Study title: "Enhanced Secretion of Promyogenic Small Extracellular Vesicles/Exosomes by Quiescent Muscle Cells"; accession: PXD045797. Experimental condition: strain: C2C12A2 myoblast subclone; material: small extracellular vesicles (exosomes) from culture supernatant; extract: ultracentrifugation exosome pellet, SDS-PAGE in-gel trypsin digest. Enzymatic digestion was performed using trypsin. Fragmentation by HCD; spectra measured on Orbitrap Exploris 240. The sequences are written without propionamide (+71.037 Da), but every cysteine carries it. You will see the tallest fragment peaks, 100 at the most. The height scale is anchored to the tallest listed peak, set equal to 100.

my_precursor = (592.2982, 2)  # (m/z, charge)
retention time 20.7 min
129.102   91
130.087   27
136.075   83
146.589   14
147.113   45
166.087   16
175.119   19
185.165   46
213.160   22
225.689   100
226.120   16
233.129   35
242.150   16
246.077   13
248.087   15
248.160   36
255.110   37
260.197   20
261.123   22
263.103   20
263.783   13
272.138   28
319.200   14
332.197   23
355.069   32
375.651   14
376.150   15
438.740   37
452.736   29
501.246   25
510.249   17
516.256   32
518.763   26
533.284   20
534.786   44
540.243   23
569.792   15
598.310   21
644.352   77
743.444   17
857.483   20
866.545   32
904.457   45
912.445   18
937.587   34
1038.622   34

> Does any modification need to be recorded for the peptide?
None to report.

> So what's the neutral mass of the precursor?
Computed: 1182.582 Da. Method: (m/z − 1.00728) × 2.

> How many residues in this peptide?
It contains 9 residues.

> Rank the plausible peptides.
DRPFKPYNF
Confidence in the match: 99%

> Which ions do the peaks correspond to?
- 136.075: imm(Y)
- 644.352: b5
- 904.457: b7
- 534.786: y8^2
- 255.110: b2-NH3
- 516.256: b4
- 452.736: b7^2
- 272.138: b2
- 501.246: b8-NH3^2
- 540.243: y4
- 263.103: y2-NH3
- 912.445: y7
- 166.087: y1

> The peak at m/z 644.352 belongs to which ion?
m/z 644.352 is labelled b5, which refers to the first 5 residues (DRPFK), charge 1+.

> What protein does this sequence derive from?
Phenylalanine--tRNA ligase alpha subunit (Farsa, Q8C0C7), residues 204 to 212.

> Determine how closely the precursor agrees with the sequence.
Compared with the calculated m/z (592.2984), the error amounts to -0.3 ppm.